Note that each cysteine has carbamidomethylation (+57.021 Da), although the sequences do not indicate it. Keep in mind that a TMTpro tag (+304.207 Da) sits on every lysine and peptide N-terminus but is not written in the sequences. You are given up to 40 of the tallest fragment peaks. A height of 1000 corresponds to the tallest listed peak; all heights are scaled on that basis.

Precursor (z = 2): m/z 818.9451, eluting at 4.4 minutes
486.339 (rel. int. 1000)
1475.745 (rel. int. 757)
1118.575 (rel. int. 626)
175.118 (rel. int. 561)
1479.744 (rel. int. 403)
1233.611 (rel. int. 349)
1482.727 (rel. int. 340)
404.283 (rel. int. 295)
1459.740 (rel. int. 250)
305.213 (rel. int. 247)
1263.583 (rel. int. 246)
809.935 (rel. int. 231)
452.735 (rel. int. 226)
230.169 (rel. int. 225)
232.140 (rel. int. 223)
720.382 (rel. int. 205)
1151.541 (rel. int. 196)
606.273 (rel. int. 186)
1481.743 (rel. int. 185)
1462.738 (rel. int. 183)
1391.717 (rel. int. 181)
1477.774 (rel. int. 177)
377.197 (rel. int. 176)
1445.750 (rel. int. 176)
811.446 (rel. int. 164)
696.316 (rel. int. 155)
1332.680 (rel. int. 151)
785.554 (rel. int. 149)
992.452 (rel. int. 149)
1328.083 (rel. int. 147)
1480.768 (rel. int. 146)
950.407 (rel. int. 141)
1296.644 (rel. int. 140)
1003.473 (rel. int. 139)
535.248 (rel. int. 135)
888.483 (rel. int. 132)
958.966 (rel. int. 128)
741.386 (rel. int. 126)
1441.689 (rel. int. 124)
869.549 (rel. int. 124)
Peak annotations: y1 (175.118), y4 (486.339), y11 (1118.575), y12 (1233.611), b1 (404.283), b4 (720.382), b9 (1151.541), b12-NH3 (1445.750), precursor-H2O++ (809.935), intact tag (305.213)
Candidates, best first: {"VDNSSASADLVVR": "70%", "other": "30%"}

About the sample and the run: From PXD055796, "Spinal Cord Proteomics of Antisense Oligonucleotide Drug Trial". The sample was obtained from Homo sapiens. Experimental condition: run type: fraction series; material: spinal cord tissue; extract: high-pH reversed-phase peptide fraction; fraction: 55. The protease used was trypsin. MS2 spectra: HCD, acquired on Orbitrap Astral.